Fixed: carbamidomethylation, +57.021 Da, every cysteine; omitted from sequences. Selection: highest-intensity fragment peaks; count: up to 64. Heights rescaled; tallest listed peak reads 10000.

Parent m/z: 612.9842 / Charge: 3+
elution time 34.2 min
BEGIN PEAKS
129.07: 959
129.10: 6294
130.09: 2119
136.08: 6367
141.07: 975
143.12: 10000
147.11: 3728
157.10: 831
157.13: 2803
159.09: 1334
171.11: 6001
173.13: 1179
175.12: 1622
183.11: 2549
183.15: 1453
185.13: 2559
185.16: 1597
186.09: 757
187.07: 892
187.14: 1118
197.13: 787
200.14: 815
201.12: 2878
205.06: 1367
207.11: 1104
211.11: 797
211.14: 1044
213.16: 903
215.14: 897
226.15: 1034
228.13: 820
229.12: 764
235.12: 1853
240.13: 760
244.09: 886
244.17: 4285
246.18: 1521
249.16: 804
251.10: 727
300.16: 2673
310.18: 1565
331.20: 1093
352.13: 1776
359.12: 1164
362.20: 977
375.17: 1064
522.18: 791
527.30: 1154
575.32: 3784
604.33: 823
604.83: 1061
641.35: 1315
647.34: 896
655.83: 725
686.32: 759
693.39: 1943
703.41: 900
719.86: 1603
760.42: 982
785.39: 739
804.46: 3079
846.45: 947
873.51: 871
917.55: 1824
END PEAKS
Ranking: {"GLEVGADDYITKPFSPK": "high"}
Mods: none | Chemical formula: C84H129N19O27 | Monoisotopic mass: 1835.9305 Da | Matched intensity: 60% | Cleavages seen: 11 of 16 | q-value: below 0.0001 | Source protein: Phosphate regulon transcriptional regulatory protein PhoB (phoB, B6EK87) | Protein positions: 94-110
Peaks accounted for: a_2+ at 143.12, Y immonium at 136.08, y_1-H2O+ at 129.10, b_2+ at 171.11, y_2+ at 244.17, y_5+ at 575.32, y_1+ at 147.11, y_7+ at 804.46, EV-CO internal at 201.12, b_3+ at 300.16, y_1-NH3+ at 130.09, y_8+ at 917.55, y_13++ at 719.86, GADD internal at 359.12, IT-CO internal at 187.14, y_3+ at 331.20, y_2-H2O+ at 226.15, GA internal at 129.07, y_6+ at 703.41, IT internal at 215.14, AD internal at 187.07, GAD internal at 244.09, y_3-H2O++ at 157.10, VGA internal at 228.13, EV-H2O internal at 211.11, IT-H2O internal at 197.13, EV internal at 229.12, y_11++ at 655.83

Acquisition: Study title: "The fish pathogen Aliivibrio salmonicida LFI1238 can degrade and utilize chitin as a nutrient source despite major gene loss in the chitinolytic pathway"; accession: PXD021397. Taxon: Aliivibrio salmonicida LFI1238. Recorded for this sample: strain: LFI1238; medium: minimal medium with 1% beta-chitin as sole carbon source; time: mid-exponential phase. Proteolysis was carried out with trypsin. Measured on Q Exactive (HCD).